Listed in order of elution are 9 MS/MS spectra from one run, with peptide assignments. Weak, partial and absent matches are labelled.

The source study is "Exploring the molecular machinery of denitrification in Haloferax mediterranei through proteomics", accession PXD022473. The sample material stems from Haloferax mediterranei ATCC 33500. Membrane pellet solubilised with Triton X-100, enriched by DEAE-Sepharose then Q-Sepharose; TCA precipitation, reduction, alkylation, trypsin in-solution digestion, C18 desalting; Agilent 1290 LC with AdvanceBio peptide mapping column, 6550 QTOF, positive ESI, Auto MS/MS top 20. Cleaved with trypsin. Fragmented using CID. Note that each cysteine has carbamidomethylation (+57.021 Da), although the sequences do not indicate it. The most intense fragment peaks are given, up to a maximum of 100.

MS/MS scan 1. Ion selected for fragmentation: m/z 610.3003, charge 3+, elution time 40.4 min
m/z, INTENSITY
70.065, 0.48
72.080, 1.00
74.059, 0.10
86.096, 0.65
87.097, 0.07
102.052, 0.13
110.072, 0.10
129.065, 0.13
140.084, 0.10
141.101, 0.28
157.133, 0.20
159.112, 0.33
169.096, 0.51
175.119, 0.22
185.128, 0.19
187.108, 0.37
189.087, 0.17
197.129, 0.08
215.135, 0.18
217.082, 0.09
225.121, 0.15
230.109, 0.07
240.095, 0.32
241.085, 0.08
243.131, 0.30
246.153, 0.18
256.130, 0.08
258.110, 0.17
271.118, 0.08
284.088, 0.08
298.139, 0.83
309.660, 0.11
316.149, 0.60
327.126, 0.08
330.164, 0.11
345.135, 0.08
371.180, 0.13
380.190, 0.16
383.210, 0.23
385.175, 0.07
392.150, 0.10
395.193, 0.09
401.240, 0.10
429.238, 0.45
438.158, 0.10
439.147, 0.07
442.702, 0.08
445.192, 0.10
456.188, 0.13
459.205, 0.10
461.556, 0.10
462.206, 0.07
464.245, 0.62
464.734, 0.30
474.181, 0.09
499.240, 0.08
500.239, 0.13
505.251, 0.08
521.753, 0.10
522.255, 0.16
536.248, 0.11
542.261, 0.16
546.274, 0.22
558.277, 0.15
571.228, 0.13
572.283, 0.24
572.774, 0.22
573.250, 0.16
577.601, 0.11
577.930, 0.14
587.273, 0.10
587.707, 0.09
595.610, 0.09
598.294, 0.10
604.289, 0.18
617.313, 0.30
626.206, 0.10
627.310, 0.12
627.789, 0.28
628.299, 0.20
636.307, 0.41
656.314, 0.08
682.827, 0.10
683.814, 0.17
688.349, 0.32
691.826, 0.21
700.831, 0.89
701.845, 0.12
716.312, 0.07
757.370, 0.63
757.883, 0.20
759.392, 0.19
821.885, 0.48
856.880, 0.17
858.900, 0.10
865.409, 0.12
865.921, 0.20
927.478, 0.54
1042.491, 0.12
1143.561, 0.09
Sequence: VSEIEQTDPAAAAYHAR (prob. 0.99)
Formula: C78H121N23O28
Matched intensity: 68%
Observed mass: 1827.879 Da
Peak identities:
* 70.065 = imm P
* 72.080 = imm V
* 74.059 = imm T
* 86.096 = imm L/I
* 87.097 = imm L/I isotope
* 110.072 = imm H
* 159.112 = a2
* 169.096 = b2-18
* 175.119 = y1
* 187.108 = b2
* 189.087 = internal SE-28
* 217.082 = internal SE
* 225.121 = internal EI-18
* 240.095 = internal EQ-18
* 243.131 = internal EI
* 246.153 = y2
* 258.110 = internal EQ
* 298.139 = b3-18
* 316.149 = b3
* 330.164 = internal SEI
* 383.210 = y3
* 401.240 = a4
* 429.238 = b4
* 459.205 = internal SEIE
* 464.245 = y9^2
* 474.181 = internal EQTD
* 505.251 = y14^3
* 521.753 = y10^2
* 546.274 = y4
* 558.277 = b5
* 572.283 = y11^2
* 604.289 = prec-18^3
* 617.313 = y5
* 627.310 = y12-18^2
* 627.789 = y12-17^2
* 636.307 = y12^2
* 688.349 = y6
* 691.826 = y13-18^2
* 700.831 = y13^2
* 757.370 = y14^2
* 759.392 = y7
* 821.885 = y15^2
* 856.880 = y16-17^2
* 865.409 = y16^2
* 927.478 = y9
* 1042.491 = y10
* 1143.561 = y11

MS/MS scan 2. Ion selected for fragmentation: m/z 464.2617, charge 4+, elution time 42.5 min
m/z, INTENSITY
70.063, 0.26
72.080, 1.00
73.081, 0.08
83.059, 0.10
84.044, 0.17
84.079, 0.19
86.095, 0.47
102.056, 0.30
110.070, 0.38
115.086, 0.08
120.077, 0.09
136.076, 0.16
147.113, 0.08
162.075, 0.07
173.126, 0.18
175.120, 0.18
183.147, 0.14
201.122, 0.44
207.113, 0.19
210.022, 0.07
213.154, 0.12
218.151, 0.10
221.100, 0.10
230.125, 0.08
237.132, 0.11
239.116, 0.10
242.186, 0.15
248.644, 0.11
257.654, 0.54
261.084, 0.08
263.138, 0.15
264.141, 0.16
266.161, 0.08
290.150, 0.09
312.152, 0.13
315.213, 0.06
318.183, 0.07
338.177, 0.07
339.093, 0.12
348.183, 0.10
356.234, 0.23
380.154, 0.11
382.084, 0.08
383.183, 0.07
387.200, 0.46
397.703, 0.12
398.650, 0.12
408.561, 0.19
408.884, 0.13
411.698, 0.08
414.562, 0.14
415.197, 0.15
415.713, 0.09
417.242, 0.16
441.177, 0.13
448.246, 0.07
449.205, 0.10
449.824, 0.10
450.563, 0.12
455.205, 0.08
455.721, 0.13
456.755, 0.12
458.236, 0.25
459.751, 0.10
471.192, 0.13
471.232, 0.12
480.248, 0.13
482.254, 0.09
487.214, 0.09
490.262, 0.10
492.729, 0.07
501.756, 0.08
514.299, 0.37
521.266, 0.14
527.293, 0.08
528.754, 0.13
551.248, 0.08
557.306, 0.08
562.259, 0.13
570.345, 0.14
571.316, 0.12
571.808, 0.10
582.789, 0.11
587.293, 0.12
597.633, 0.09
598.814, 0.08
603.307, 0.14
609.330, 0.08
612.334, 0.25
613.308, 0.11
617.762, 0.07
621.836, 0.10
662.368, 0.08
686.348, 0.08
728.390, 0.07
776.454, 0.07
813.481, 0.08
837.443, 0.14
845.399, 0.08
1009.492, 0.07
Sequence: LKHPEAVHEVTVPIER (prob. 0.90)
Formula: C83H136N24O24
Matched intensity: 34%
Observed mass: 1853.018 Da
Peak identities:
* 70.063 = imm P
* 72.080 = imm V
* 84.044 = imm E-18
* 86.095 = imm L/I
* 102.056 = imm E
* 110.070 = imm H
* 175.120 = y1
* 242.186 = b2
* 248.644 = y4-18^2
* 257.654 = y4^2
* 414.562 = b11^3
* 417.242 = y3
* 448.246 = b8-17^2
* 456.755 = b8^2
* 459.751 = prec-18^4
* 514.299 = y4
* 612.334 = b11-18^2
* 662.368 = b12-17^2
* 813.481 = y7
Probable co-eluting peptide: AVHTLSVEVAPDR, charge 3, m/z 465.25; its peaks: y3 387.200, y4 458.236, y5 557.306, y6 686.348, b8 837.443

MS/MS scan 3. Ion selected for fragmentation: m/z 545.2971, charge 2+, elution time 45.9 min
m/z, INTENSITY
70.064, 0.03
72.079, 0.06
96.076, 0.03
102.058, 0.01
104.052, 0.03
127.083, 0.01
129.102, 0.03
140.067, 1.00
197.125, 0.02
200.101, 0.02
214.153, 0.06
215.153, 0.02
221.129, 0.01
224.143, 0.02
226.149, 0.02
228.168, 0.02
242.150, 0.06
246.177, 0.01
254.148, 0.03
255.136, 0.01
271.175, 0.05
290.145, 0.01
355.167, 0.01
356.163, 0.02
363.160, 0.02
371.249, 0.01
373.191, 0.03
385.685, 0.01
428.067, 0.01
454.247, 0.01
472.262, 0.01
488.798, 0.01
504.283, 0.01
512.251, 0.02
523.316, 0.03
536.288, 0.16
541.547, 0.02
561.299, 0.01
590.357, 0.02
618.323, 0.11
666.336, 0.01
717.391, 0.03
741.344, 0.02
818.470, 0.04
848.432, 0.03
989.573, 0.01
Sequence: QLMVGSGLER (prob. 0.90)
Formula: C45H80N14O15S
Matched intensity: 30%
Observed mass: 1088.580 Da
Peak identities:
* 72.079 = imm V
* 104.052 = imm M
* 214.153 = a2
* 224.143 = b2-18
* 242.150 = b2
* 356.163 = b3-17
* 373.191 = b3
* 454.247 = b4-18
* 472.262 = b4
* 512.251 = b5-17
* 536.288 = prec-18^2
* 561.299 = y5
* 618.323 = y6
* 717.391 = y7
* 848.432 = y8

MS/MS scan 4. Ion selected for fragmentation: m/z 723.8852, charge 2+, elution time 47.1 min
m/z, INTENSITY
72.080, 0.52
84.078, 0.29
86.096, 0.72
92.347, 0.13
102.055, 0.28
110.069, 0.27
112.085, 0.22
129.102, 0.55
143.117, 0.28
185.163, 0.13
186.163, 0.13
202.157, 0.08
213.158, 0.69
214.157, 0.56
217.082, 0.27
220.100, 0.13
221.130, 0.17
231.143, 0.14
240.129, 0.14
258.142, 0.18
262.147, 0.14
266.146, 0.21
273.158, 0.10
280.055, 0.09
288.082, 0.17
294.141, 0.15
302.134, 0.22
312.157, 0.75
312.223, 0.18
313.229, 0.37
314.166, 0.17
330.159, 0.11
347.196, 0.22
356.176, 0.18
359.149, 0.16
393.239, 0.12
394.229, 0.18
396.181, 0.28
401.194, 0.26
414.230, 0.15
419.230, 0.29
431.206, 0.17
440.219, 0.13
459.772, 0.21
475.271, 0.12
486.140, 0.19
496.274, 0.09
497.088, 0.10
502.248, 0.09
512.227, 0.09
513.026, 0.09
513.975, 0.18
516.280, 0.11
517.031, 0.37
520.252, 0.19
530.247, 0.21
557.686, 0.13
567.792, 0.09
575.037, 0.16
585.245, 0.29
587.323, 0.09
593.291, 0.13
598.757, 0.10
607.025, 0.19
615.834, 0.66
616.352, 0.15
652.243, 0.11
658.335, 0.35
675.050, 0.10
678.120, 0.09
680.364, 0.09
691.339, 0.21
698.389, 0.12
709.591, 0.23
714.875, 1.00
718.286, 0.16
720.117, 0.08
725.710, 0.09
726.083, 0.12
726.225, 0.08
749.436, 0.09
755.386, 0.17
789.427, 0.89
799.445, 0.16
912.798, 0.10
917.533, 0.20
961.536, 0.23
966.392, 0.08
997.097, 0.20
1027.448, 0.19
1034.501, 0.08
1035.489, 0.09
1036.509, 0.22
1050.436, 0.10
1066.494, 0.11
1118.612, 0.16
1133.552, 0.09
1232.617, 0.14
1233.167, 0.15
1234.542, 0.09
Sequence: ESLAEKPVAEFAR (prob. 0.75) or something else (prob. 0.25)
Observed mass: 1445.756 Da
Peak identities:
* 72.080 = imm V
* 86.096 = imm L/I
* 102.055 = a1
* 217.082 = b2
* 312.157 = b3-18
* 502.248 = a5
* 512.227 = b5-18
* 530.247 = b5
* 615.834 = y11^2
* 658.335 = b6
* 714.875 = prec-18^2
* 755.386 = b7
* 789.427 = y7
* 917.533 = y8

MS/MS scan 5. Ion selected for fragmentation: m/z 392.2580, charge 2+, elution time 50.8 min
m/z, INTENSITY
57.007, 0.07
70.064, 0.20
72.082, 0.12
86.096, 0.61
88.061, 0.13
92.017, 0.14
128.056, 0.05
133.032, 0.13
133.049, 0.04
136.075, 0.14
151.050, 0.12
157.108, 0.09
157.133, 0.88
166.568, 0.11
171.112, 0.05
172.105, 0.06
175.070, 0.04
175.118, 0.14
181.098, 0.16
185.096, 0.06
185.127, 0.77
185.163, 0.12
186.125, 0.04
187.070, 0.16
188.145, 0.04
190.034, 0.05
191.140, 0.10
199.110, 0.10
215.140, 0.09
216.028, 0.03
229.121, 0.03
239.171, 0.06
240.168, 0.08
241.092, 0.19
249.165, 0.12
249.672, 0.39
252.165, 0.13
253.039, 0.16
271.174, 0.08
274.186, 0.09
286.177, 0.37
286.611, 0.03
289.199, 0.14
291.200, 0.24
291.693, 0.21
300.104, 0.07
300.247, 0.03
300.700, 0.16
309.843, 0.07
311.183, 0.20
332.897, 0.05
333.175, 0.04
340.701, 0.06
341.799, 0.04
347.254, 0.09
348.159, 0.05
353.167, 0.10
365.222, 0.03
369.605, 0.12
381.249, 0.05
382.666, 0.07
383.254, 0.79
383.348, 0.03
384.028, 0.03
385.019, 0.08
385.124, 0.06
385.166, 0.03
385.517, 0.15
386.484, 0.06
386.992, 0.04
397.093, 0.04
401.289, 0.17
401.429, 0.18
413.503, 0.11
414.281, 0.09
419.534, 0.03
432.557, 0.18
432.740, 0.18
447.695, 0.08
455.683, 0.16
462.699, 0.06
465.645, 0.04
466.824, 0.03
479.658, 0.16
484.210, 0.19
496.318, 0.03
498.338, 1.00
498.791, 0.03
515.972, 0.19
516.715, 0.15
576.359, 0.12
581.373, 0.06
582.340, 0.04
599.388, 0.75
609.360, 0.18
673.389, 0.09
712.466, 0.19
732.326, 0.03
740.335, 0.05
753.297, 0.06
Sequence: ALTPLIR (prob. 0.99)
Formula: C36H66N10O9
Matched intensity: 46%
Observed mass: 782.501 Da
Peak identities:
* 70.064 = imm P
* 86.096 = imm L/I
* 157.108 = y1-18
* 157.133 = a2
* 175.118 = y1
* 185.127 = b2
* 215.140 = internal LT
* 249.672 = y4^2
* 271.174 = y2-17
* 286.177 = b3
* 365.222 = b4-18
* 383.254 = prec-18^2
* 401.289 = y3
* 496.318 = b5
* 498.338 = y4
* 581.373 = y5-18
* 599.388 = y5
* 712.466 = y6

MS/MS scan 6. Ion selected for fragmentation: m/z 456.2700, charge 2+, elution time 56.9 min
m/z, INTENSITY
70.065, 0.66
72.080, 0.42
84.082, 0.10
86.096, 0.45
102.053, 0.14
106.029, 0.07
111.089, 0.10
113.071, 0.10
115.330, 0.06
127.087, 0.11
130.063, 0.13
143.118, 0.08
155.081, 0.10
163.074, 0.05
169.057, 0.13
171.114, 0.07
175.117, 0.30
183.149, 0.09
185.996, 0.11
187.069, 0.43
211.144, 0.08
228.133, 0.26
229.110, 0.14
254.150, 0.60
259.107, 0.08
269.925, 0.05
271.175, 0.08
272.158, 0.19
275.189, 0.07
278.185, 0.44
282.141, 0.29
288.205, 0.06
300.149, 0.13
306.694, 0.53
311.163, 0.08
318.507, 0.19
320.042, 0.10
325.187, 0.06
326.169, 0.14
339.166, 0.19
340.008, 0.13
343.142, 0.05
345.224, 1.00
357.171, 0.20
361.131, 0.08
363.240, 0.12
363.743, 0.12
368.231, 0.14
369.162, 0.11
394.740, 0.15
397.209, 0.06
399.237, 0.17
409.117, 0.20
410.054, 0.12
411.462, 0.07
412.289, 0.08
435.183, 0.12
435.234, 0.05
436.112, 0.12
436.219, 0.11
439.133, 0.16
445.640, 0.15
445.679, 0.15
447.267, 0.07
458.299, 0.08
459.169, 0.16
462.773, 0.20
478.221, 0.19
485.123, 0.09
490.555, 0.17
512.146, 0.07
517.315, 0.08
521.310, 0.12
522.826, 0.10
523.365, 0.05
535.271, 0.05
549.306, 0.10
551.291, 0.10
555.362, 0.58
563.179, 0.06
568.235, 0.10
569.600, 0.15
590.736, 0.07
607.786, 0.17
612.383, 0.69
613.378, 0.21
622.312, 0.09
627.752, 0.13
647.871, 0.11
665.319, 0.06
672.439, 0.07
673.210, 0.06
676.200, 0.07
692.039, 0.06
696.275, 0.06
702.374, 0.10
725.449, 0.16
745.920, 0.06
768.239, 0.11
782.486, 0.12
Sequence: EGIGPLGIR (prob. 0.99)
Formula: C40H70N12O12
Matched intensity: 48%
Observed mass: 910.525 Da
Peak identities:
* 70.065 = imm P
* 86.096 = imm L/I
* 102.053 = a1
* 127.087 = internal GP-28
* 143.118 = internal GI-28
* 155.081 = internal GP
* 169.057 = b2-18
* 171.114 = internal GI
* 175.117 = y1
* 183.149 = internal PL-28
* 187.069 = b2
* 211.144 = internal PL
* 228.133 = internal GIG
* 271.175 = y2-17
* 272.158 = a3
* 278.185 = y5^2
* 282.141 = b3-18
* 288.205 = y2
* 306.694 = y6^2
* 325.187 = internal GIGP
* 339.166 = b4-18
* 345.224 = y3
* 357.171 = b4
* 363.240 = y7^2
* 436.219 = b5-18
* 447.267 = prec-18^2
* 549.306 = b6-18
* 555.362 = y5
* 612.383 = y6
* 782.486 = y8

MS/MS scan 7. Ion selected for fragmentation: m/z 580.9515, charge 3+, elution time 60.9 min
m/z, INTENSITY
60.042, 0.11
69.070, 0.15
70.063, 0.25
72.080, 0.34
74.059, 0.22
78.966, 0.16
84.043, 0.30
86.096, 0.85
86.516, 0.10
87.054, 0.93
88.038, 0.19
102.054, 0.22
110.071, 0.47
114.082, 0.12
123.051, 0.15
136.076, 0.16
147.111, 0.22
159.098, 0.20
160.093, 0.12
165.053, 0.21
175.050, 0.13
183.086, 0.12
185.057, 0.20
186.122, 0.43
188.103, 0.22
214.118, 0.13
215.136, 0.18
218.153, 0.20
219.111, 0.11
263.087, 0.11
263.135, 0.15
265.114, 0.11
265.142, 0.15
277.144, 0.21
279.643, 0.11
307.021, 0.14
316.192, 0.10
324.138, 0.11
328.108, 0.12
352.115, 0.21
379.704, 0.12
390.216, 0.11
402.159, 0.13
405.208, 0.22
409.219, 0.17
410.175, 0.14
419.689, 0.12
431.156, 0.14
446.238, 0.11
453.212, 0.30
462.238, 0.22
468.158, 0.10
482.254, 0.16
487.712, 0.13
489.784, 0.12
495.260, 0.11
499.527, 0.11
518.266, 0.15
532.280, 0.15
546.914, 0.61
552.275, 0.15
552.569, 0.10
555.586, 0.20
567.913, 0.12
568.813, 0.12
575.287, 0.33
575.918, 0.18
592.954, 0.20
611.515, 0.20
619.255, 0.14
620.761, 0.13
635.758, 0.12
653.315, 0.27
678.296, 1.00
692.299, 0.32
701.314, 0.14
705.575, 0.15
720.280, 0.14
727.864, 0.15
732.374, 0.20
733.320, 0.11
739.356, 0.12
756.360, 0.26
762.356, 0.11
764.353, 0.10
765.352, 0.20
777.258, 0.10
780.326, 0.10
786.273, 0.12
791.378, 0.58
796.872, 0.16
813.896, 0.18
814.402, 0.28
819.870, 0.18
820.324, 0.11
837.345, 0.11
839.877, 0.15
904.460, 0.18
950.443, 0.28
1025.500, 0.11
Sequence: NDGVHWQIIEDTDAK (prob. 0.90)
Formula: C75H113N21O27
Matched intensity: 31%
Observed mass: 1739.833 Da
Peak identities:
* 72.080 = imm V
* 74.059 = y1^2
* 84.043 = imm E-18
* 86.096 = imm L/I
* 88.038 = imm D
* 102.054 = imm E
* 110.071 = imm H
* 147.111 = y1
* 218.153 = y2
* 410.175 = b7-18^2
* 532.280 = b9^2
* 678.296 = y6
* 727.864 = y12^2
* 762.356 = b13^2
* 791.378 = y7
* 813.896 = y14^2
* 814.402 = y14^2 isotope
* 820.324 = b7-17
* 904.460 = y8
* 950.443 = b8

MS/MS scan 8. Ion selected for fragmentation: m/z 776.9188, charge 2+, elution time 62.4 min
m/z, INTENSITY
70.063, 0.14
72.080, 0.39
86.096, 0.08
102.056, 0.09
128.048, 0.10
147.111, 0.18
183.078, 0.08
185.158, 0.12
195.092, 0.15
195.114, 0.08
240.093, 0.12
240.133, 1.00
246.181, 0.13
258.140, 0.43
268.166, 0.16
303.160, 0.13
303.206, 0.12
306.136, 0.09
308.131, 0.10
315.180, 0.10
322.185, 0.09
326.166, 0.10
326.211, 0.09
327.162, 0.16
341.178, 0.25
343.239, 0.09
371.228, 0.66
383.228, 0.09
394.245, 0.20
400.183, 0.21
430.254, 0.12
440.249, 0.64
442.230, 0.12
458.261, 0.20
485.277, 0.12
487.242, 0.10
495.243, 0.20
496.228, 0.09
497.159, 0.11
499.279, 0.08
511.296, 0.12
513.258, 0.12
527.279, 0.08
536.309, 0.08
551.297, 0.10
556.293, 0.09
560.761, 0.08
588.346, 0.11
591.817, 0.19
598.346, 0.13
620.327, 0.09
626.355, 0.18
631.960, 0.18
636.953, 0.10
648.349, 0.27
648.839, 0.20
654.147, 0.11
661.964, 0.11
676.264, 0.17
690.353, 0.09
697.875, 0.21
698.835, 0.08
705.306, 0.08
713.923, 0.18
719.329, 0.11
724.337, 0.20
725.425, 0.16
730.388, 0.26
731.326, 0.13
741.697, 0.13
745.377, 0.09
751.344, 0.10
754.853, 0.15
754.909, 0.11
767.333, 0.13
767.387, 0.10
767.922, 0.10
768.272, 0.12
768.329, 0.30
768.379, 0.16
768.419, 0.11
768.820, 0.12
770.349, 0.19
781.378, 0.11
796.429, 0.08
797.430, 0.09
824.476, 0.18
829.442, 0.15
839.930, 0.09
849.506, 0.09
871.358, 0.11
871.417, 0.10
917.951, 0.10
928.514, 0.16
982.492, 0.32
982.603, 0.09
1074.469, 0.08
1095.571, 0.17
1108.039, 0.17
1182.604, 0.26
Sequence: GTVISIGEDAVAHGVK (prob. 0.99)
Formula: C67H113N19O23
Matched intensity: 36%
Observed mass: 1551.823 Da
Peak identities:
* 72.080 = imm V
* 86.096 = imm L/I
* 102.056 = imm E
* 147.111 = y1
* 240.133 = b3-18
* 246.181 = y2
* 258.140 = b3
* 303.206 = y3
* 371.228 = b4
* 440.249 = b5-18
* 458.261 = b5
* 511.296 = y5
* 591.817 = y12^2
* 648.349 = y13^2
* 697.875 = y14^2
* 767.922 = prec-18^2
* 768.419 = prec-17^2
* 796.429 = y8
* 982.492 = y10
* 1095.571 = y11
* 1182.604 = y12

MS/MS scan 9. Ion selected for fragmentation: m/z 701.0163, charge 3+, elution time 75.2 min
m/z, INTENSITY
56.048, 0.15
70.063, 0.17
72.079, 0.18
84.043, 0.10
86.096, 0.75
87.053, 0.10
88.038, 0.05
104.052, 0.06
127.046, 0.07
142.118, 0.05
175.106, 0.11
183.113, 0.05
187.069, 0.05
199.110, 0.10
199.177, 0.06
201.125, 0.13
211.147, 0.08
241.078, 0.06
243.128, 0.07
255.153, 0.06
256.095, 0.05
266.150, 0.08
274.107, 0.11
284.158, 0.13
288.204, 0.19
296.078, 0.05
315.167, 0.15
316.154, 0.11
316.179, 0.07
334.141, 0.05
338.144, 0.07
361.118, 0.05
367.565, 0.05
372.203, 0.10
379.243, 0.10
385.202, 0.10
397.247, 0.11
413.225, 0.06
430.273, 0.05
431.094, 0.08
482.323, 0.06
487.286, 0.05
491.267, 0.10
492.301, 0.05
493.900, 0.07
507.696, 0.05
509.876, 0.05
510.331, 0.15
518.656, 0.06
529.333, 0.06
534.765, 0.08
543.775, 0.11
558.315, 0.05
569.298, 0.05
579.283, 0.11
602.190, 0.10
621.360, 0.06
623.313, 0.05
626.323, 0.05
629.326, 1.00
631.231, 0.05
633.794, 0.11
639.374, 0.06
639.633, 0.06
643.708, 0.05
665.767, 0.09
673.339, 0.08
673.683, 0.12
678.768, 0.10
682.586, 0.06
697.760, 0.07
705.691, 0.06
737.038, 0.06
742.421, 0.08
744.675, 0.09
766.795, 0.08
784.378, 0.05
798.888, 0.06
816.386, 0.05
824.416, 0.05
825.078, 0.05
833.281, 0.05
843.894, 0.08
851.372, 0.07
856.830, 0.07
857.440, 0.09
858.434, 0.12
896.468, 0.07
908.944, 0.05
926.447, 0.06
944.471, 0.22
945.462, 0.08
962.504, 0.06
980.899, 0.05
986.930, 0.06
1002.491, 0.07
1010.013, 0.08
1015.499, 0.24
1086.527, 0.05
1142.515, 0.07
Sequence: VTTILEENDAASDLPEDLR (prob. 0.99)
Formula: C88H145N23O36
Matched intensity: 41%
Observed mass: 2100.027 Da
Peak identities:
* 72.079 = imm V
* 86.096 = imm L/I
* 183.113 = b2-18
* 201.125 = b2
* 284.158 = b3-18
* 288.204 = y2
* 315.167 = y5^2
* 316.154 = internal SDL
* 397.247 = b4-18
* 510.331 = b5-18
* 534.765 = y10-18^2
* 543.775 = y10^2
* 629.326 = y5
* 639.374 = b6-18
* 742.421 = y6
* 843.894 = y15^2
* 857.440 = y7
* 944.471 = y8
* 1015.499 = b9
* 1086.527 = b10